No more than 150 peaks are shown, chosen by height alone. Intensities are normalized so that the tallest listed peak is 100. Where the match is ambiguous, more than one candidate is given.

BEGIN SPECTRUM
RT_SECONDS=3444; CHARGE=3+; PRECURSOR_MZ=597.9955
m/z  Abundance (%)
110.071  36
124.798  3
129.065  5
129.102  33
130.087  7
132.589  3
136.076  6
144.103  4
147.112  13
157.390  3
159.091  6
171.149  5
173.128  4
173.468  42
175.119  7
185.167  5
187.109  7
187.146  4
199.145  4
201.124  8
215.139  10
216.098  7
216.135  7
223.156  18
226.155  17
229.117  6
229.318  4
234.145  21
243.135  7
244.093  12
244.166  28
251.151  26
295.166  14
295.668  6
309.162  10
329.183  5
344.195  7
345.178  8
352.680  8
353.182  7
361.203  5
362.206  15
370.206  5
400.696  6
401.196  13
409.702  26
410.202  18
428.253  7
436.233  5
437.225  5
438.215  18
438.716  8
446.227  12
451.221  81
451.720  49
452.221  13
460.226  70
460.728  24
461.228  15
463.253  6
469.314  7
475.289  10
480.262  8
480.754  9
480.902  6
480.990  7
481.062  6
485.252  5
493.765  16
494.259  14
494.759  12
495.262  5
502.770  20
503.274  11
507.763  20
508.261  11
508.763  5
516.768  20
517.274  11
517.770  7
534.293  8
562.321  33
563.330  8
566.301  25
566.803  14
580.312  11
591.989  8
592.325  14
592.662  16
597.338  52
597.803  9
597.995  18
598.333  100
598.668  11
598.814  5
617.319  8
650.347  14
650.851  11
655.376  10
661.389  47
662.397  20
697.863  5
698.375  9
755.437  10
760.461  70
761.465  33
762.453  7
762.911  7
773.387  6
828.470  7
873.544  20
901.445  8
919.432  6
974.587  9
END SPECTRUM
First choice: HLQTHSNTIVVSLQSK (0.99)
Molecular formula: C77H130N24O25; Precursor error: +0.4 ppm; Precursor neutral mass: 1790.965 Da
Labelled peaks:
| m/z | ion |
|---|---|
| 110.07 | imm H |
| 129.10 | y(1)-H2O |
| 130.09 | y(1)-NH3 |
| 147.11 | y(1) |
| 171.15 | int VV-CO |
| 173.13 | int SL-CO |
| 187.11 | int VS |
| 187.15 | int TI-CO |
| 199.15 | int VV |
| 201.12 | int SL |
| 215.14 | int TI |
| 216.10 | int NT |
| 216.14 | y(2)-H2O |
| 223.16 | a(2) |
| 234.15 | y(2) |
| 251.15 | b(2) |
| 309.16 | b(5)++ |
| 329.18 | int NTI |
| 344.20 | y(3)-H2O |
| 345.18 | y(3)-NH3 |
| 352.68 | b(6)++ |
| 353.18 | b(6)++ M+1 |
| 361.20 | b(3)-H2O |
| 362.21 | y(3) |
| 400.70 | b(7)-H2O++ |
| 409.70 | b(7)++ |
| 410.20 | b(7)++ M+1 |
| 428.25 | int NTIV |
| 451.22 | b(8)-H2O++ |
| 451.72 | b(8)-H2O++ M+1 |
| 452.22 | b(8)-H2O++ M+2 |
| 460.23 | b(8)++ |
| 460.73 | b(8)++ M+1 |
| 461.23 | b(8)++ M+2 |
| 475.29 | y(4) |
| 480.26 | b(4) |
| 507.76 | b(9)-H2O++ |
| 508.26 | b(9)-H2O++ M+1 |
| 508.76 | b(9)-H2O++ M+2 |
| 516.77 | b(9)++ |
| 517.27 | b(9)++ M+1 |
| 562.32 | y(5) |
| 563.33 | y(5) M+1 |
| 566.30 | b(10)++ |
| 566.80 | b(10)++ M+1 |
| 591.99 | p-H2O+++ |
| 592.33 | p-NH3+++ |
| 592.66 | p-NH3+++ M+1 |
| 598.00 | p+++ |
| 617.32 | b(5) |
| 650.35 | b(12)-H2O++ |
| 650.85 | b(12)-H2O++ M+1 |
| 661.39 | y(6) |
| 662.40 | y(6) M+1 |
| 698.38 | y(13)-H2O++ |
| 760.46 | y(7) |
| 761.47 | y(7) M+1 |
| 762.91 | y(14)-NH3++ |
| 873.54 | y(8) |
| 901.45 | b(8)-H2O |
| 919.43 | b(8) |
| 974.59 | y(9) |

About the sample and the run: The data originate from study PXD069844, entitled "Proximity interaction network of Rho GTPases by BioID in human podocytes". Species: Homo sapiens. Sample details: material: immortalized podocytes, streptavidin pulldown; treatment: BioID bait Cdc42; genotype: wild type. enzyme=trypsin. Instrument for these spectra: Orbitrap Fusion.